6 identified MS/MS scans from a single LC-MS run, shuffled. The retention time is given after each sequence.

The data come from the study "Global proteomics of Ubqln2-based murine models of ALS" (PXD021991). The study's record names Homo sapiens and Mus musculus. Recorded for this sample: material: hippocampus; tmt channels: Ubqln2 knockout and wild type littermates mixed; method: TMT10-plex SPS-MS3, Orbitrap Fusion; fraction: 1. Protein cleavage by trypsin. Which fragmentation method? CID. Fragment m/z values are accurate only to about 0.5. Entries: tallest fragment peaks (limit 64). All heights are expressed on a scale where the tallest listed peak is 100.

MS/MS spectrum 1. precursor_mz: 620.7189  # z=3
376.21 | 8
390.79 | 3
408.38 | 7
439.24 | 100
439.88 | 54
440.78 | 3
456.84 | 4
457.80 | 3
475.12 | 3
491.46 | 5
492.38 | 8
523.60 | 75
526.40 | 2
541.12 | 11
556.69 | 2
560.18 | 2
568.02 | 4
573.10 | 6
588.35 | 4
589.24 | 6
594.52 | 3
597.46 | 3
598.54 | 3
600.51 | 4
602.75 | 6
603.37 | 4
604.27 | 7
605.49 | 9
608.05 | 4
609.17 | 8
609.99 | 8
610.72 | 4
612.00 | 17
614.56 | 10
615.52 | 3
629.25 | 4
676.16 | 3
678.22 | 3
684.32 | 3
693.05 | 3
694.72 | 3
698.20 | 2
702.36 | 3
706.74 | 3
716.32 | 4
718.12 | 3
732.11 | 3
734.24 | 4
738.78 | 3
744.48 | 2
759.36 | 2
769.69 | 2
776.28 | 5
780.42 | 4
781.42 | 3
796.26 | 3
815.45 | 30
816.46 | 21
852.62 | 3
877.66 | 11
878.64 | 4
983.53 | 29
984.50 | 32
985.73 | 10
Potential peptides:
#1 (+229.16)-EPFLVPAPPPPLK(+229.16) (prob. 99%)
Peak identities:
376.21 | 8 = y1
390.79 | 3 = unknown
408.38 | 7 = unknown
439.24 | 100 = y6²⁺
439.88 | 54 = unknown
440.78 | 3 = unknown
456.84 | 4 = unknown
457.80 | 3 = unknown
475.12 | 3 = unknown
491.46 | 5 = unknown
492.38 | 8 = b7²⁺
523.60 | 75 = y8²⁺
526.40 | 2 = unknown
541.12 | 11 = b8²⁺
556.69 | 2 = unknown
560.18 | 2 = unknown
568.02 | 4 = unknown
573.10 | 6 = unknown
588.35 | 4 = unknown
589.24 | 6 = unknown
594.52 | 3 = unknown
597.46 | 3 = unknown
598.54 | 3 = unknown
600.51 | 4 = unknown
602.75 | 6 = unknown
603.37 | 4 = b3
604.27 | 7 = unknown
605.49 | 9 = unknown
608.05 | 4 = unknown
609.17 | 8 = unknown
609.99 | 8 = unknown
610.72 | 4 = unknown
612.00 | 17 = unknown
614.56 | 10 = unknown
615.52 | 3 = unknown
629.25 | 4 = unknown
676.16 | 3 = unknown
678.22 | 3 = unknown
684.32 | 3 = unknown
693.05 | 3 = unknown
694.72 | 3 = unknown
698.20 | 2 = unknown
702.36 | 3 = unknown
706.74 | 3 = unknown
716.32 | 4 = b4
718.12 | 3 = unknown
732.11 | 3 = unknown
734.24 | 4 = unknown
738.78 | 3 = unknown
744.48 | 2 = unknown
759.36 | 2 = unknown
769.69 | 2 = unknown
776.28 | 5 = unknown
780.42 | 4 = y5
781.42 | 3 = unknown
796.26 | 3 = unknown
815.45 | 30 = b5
816.46 | 21 = unknown
852.62 | 3 = unknown
877.66 | 11 = y6
878.64 | 4 = y6 M+1
983.53 | 29 = b7
984.50 | 32 = unknown
985.73 | 10 = unknown
Eluted at 134.6 min

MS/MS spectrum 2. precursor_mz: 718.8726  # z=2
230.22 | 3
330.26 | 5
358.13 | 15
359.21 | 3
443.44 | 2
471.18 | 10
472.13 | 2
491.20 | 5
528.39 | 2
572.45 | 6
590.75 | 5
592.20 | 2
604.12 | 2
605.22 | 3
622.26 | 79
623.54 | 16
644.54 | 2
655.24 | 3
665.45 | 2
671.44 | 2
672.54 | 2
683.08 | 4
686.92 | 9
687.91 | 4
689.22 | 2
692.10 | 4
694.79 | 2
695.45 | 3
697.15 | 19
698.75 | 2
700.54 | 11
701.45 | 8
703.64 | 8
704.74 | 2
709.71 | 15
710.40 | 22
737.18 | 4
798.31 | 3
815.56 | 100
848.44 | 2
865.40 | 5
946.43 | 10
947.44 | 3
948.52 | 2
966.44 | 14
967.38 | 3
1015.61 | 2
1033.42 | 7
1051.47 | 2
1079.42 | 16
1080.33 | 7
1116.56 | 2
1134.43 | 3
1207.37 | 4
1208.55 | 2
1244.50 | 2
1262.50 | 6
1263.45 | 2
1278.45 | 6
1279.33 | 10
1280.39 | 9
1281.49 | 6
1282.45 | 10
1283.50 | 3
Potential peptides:
#1 (+229.16)-QLTQDMSTQR (prob. 99%)
Peak identities:
230.22 | 3 = unknown
330.26 | 5 = a1
358.13 | 15 = b1
359.21 | 3 = b1 M+1
443.44 | 2 = a2
471.18 | 10 = b2
472.13 | 2 = b2 M+1
491.20 | 5 = y4
528.39 | 2 = unknown
572.45 | 6 = b3
590.75 | 5 = unknown
592.20 | 2 = unknown
604.12 | 2 = y5-H2O
605.22 | 3 = y5-NH3
622.26 | 79 = y5
623.54 | 16 = unknown
644.54 | 2 = unknown
655.24 | 3 = unknown
665.45 | 2 = unknown
671.44 | 2 = unknown
672.54 | 2 = unknown
683.08 | 4 = unknown
686.92 | 9 = unknown
687.91 | 4 = unknown
689.22 | 2 = unknown
692.10 | 4 = unknown
694.79 | 2 = unknown
695.45 | 3 = unknown
697.15 | 19 = unknown
698.75 | 2 = unknown
700.54 | 11 = b4
701.45 | 8 = unknown
703.64 | 8 = unknown
704.74 | 2 = unknown
709.71 | 15 = prec-H2O²⁺
710.40 | 22 = unknown
737.18 | 4 = y6
798.31 | 3 = b5-NH3
815.56 | 100 = b5
848.44 | 2 = y7-NH3
865.40 | 5 = y7
946.43 | 10 = b6
947.44 | 3 = b6 M+1
948.52 | 2 = unknown
966.44 | 14 = y8
967.38 | 3 = y8 M+1
1015.61 | 2 = unknown
1033.42 | 7 = b7
1051.47 | 2 = unknown
1079.42 | 16 = y9
1080.33 | 7 = y9 M+1
1116.56 | 2 = b8-H2O
1134.43 | 3 = b8
1207.37 | 4 = unknown
1208.55 | 2 = unknown
1244.50 | 2 = b9-H2O
1262.50 | 6 = b9
1263.45 | 2 = b9 M+1
1278.45 | 6 = unknown
1279.33 | 10 = unknown
1280.39 | 9 = unknown
1281.49 | 6 = unknown
1282.45 | 10 = unknown
1283.50 | 3 = unknown
Eluted at 16.2 min

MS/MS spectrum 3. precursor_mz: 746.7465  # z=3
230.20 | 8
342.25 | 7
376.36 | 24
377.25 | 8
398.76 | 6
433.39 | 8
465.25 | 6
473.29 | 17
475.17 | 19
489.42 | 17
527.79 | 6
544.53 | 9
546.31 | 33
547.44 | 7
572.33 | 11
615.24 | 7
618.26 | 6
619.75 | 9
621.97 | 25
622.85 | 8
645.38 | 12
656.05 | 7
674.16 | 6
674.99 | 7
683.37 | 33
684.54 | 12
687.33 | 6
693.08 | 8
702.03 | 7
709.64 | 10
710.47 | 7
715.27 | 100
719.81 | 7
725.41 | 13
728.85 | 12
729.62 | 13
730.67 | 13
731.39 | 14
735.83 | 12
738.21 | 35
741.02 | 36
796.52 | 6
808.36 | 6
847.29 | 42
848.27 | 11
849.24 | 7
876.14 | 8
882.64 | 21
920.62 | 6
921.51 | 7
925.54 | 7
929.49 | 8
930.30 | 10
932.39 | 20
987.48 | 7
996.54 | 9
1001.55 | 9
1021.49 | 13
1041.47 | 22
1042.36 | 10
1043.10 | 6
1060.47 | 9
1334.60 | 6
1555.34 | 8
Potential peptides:
#1 (+229.16)-SNIAEGGAAGQGAELHAVK(+229.16) (prob. 99%)
Peak identities:
230.20 | 8 = unknown
342.25 | 7 = y4²⁺
376.36 | 24 = y1
377.25 | 8 = y1 M+1
398.76 | 6 = y5²⁺
433.39 | 8 = unknown
465.25 | 6 = unknown
473.29 | 17 = unknown
475.17 | 19 = y2
489.42 | 17 = unknown
527.79 | 6 = unknown
544.53 | 9 = unknown
546.31 | 33 = y3
547.44 | 7 = y3 M+1
572.33 | 11 = unknown
615.24 | 7 = b4
618.26 | 6 = unknown
619.75 | 9 = y10²⁺
621.97 | 25 = b12²⁺
622.85 | 8 = unknown
645.38 | 12 = unknown
656.05 | 7 = unknown
674.16 | 6 = unknown
674.99 | 7 = unknown
683.37 | 33 = y4
684.54 | 12 = y4 M+1
687.33 | 6 = unknown
693.08 | 8 = unknown
702.03 | 7 = unknown
709.64 | 10 = unknown
710.47 | 7 = unknown
715.27 | 100 = unknown
719.81 | 7 = y13²⁺
725.41 | 13 = unknown
728.85 | 12 = unknown
729.62 | 13 = unknown
730.67 | 13 = unknown
731.39 | 14 = unknown
735.83 | 12 = unknown
738.21 | 35 = unknown
741.02 | 36 = prec-H2O³⁺
796.52 | 6 = y5
808.36 | 6 = unknown
847.29 | 42 = b16²⁺
848.27 | 11 = unknown
849.24 | 7 = unknown
876.14 | 8 = unknown
882.64 | 21 = b17²⁺
920.62 | 6 = unknown
921.51 | 7 = unknown
925.54 | 7 = y6
929.49 | 8 = b8
930.30 | 10 = unknown
932.39 | 20 = b18²⁺
987.48 | 7 = unknown
996.54 | 9 = y7
1001.55 | 9 = unknown
1021.49 | 13 = unknown
1041.47 | 22 = unknown
1042.36 | 10 = unknown
1043.10 | 6 = unknown
1060.47 | 9 = unknown
1334.60 | 6 = unknown
1555.34 | 8 = unknown
Eluted at 40.3 min

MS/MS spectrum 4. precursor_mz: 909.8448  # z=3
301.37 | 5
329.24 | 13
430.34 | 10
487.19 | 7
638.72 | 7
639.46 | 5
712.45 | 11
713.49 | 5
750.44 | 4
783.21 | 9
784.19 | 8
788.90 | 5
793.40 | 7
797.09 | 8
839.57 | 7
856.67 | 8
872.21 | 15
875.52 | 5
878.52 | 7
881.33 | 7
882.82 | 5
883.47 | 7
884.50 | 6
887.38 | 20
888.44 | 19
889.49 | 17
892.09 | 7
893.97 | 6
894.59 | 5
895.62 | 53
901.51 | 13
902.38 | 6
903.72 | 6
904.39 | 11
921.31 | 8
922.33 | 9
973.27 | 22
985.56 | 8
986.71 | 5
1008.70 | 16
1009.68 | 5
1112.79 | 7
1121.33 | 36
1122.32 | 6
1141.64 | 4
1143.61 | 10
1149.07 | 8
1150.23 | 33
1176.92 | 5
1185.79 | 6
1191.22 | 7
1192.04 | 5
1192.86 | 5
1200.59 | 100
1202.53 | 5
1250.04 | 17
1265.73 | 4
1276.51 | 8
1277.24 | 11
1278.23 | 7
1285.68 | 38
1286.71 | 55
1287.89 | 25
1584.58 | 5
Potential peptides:
#1 (+229.16)-VTGPQATTGTPLVTMRPASQAGK(+229.16) (prob. 99%)
Peak identities:
301.37 | 5 = unknown
329.24 | 13 = b1
430.34 | 10 = b2
487.19 | 7 = unknown
638.72 | 7 = unknown
639.46 | 5 = unknown
712.45 | 11 = b5
713.49 | 5 = b5 M+1
750.44 | 4 = unknown
783.21 | 9 = unknown
784.19 | 8 = unknown
788.90 | 5 = unknown
793.40 | 7 = unknown
797.09 | 8 = unknown
839.57 | 7 = unknown
856.67 | 8 = unknown
872.21 | 15 = y15²⁺
875.52 | 5 = unknown
878.52 | 7 = unknown
881.33 | 7 = unknown
882.82 | 5 = unknown
883.47 | 7 = unknown
884.50 | 6 = unknown
887.38 | 20 = y7
888.44 | 19 = unknown
889.49 | 17 = unknown
892.09 | 7 = unknown
893.97 | 6 = unknown
894.59 | 5 = unknown
895.62 | 53 = unknown
901.51 | 13 = unknown
902.38 | 6 = unknown
903.72 | 6 = unknown
904.39 | 11 = unknown
921.31 | 8 = unknown
922.33 | 9 = y16²⁺
973.27 | 22 = y17²⁺
985.56 | 8 = b8
986.71 | 5 = b8 M+1
1008.70 | 16 = y18²⁺
1009.68 | 5 = unknown
1112.79 | 7 = unknown
1121.33 | 36 = y20²⁺
1122.32 | 6 = unknown
1141.64 | 4 = unknown
1143.61 | 10 = b10
1149.07 | 8 = unknown
1150.23 | 33 = unknown
1176.92 | 5 = b22²⁺
1185.79 | 6 = unknown
1191.22 | 7 = y22-H2O²⁺
1192.04 | 5 = unknown
1192.86 | 5 = unknown
1200.59 | 100 = y22²⁺
1202.53 | 5 = unknown
1250.04 | 17 = unknown
1265.73 | 4 = unknown
1276.51 | 8 = unknown
1277.24 | 11 = unknown
1278.23 | 7 = unknown
1285.68 | 38 = unknown
1286.71 | 55 = unknown
1287.89 | 25 = unknown
1584.58 | 5 = unknown
Eluted at 68.9 min

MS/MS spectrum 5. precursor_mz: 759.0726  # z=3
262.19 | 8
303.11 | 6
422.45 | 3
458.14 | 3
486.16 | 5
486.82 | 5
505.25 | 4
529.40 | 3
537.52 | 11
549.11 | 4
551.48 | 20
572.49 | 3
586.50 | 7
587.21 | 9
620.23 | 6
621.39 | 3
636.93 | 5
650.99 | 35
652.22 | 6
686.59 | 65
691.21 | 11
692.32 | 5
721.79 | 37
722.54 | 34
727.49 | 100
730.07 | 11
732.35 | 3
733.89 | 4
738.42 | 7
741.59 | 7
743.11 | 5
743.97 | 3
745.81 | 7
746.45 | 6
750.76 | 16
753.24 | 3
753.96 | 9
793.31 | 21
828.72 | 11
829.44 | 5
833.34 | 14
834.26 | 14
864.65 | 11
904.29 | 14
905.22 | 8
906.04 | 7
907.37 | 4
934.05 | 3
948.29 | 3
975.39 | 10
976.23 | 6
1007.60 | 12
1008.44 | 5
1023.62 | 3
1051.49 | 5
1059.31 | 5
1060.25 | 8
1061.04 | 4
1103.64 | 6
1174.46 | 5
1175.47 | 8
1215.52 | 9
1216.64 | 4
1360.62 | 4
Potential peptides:
#1 (+229.16)-K(+229.16)QQEEAQAAAAAASAESR (prob. 99%)
Peak identities:
262.19 | 8 = y2
303.11 | 6 = unknown
422.45 | 3 = unknown
458.14 | 3 = unknown
486.16 | 5 = unknown
486.82 | 5 = b4²⁺
505.25 | 4 = unknown
529.40 | 3 = unknown
537.52 | 11 = unknown
549.11 | 4 = y5
551.48 | 20 = b5²⁺
572.49 | 3 = unknown
586.50 | 7 = unknown
587.21 | 9 = b1 or b6²⁺
620.23 | 6 = y6
621.39 | 3 = y6 M+1
636.93 | 5 = unknown
650.99 | 35 = b7²⁺
652.22 | 6 = unknown
686.59 | 65 = b8²⁺
691.21 | 11 = y7
692.32 | 5 = y7 M+1
721.79 | 37 = b9²⁺
722.54 | 34 = unknown
727.49 | 100 = unknown
730.07 | 11 = unknown
732.35 | 3 = unknown
733.89 | 4 = unknown
738.42 | 7 = unknown
741.59 | 7 = unknown
743.11 | 5 = unknown
743.97 | 3 = unknown
745.81 | 7 = unknown
746.45 | 6 = unknown
750.76 | 16 = unknown
753.24 | 3 = unknown
753.96 | 9 = unknown
793.31 | 21 = b11²⁺
828.72 | 11 = b12²⁺
829.44 | 5 = unknown
833.34 | 14 = y9
834.26 | 14 = unknown
864.65 | 11 = unknown
904.29 | 14 = y10
905.22 | 8 = y10 M+1
906.04 | 7 = unknown
907.37 | 4 = b14²⁺
934.05 | 3 = unknown
948.29 | 3 = unknown
975.39 | 10 = y11
976.23 | 6 = y11 M+1
1007.60 | 12 = b16²⁺
1008.44 | 5 = unknown
1023.62 | 3 = unknown
1051.49 | 5 = unknown
1059.31 | 5 = unknown
1060.25 | 8 = unknown
1061.04 | 4 = unknown
1103.64 | 6 = y12
1174.46 | 5 = y13
1175.47 | 8 = unknown
1215.52 | 9 = unknown
1216.64 | 4 = unknown
1360.62 | 4 = unknown
Eluted at 29.1 min

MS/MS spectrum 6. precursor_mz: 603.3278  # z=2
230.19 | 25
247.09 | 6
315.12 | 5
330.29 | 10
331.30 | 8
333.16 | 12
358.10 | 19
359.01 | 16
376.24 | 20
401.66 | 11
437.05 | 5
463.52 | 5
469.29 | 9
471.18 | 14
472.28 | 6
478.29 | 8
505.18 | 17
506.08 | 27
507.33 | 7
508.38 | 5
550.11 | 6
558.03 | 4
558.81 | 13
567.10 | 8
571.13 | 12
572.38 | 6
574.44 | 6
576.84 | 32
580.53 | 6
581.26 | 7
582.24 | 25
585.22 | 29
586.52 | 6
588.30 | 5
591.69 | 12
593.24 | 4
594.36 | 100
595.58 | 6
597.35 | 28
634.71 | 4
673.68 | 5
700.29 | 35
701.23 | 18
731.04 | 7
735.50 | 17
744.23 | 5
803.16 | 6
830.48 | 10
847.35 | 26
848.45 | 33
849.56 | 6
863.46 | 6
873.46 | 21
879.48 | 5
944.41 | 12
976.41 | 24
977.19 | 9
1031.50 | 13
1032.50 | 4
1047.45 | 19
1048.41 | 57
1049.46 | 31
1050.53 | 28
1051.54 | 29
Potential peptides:
#1 (+229.16)-EFPQAAASR (prob. 98%)
Peak identities:
230.19 | 25 = unknown
247.09 | 6 = unknown
315.12 | 5 = y3-H2O
330.29 | 10 = unknown
331.30 | 8 = unknown
333.16 | 12 = y3
358.10 | 19 = unknown
359.01 | 16 = unknown
376.24 | 20 = unknown
401.66 | 11 = unknown
437.05 | 5 = unknown
463.52 | 5 = unknown
469.29 | 9 = unknown
471.18 | 14 = unknown
472.28 | 6 = unknown
478.29 | 8 = a2
505.18 | 17 = unknown
506.08 | 27 = b2
507.33 | 7 = unknown
508.38 | 5 = unknown
550.11 | 6 = unknown
558.03 | 4 = unknown
558.81 | 13 = unknown
567.10 | 8 = unknown
571.13 | 12 = unknown
572.38 | 6 = unknown
574.44 | 6 = unknown
576.84 | 32 = unknown
580.53 | 6 = unknown
581.26 | 7 = unknown
582.24 | 25 = unknown
585.22 | 29 = b3-H2O or y6-H2O
586.52 | 6 = unknown
588.30 | 5 = unknown
591.69 | 12 = unknown
593.24 | 4 = unknown
594.36 | 100 = prec-H2O²⁺
595.58 | 6 = unknown
597.35 | 28 = unknown
634.71 | 4 = unknown
673.68 | 5 = unknown
700.29 | 35 = y7
701.23 | 18 = y7 M+1
731.04 | 7 = unknown
735.50 | 17 = unknown
744.23 | 5 = unknown
803.16 | 6 = unknown
830.48 | 10 = unknown
847.35 | 26 = y8
848.45 | 33 = unknown
849.56 | 6 = unknown
863.46 | 6 = unknown
873.46 | 21 = b6
879.48 | 5 = unknown
944.41 | 12 = b7
976.41 | 24 = unknown
977.19 | 9 = unknown
1031.50 | 13 = b8
1032.50 | 4 = b8 M+1
1047.45 | 19 = unknown
1048.41 | 57 = unknown
1049.46 | 31 = unknown
1050.53 | 28 = unknown
1051.54 | 29 = unknown
Eluted at 17.3 min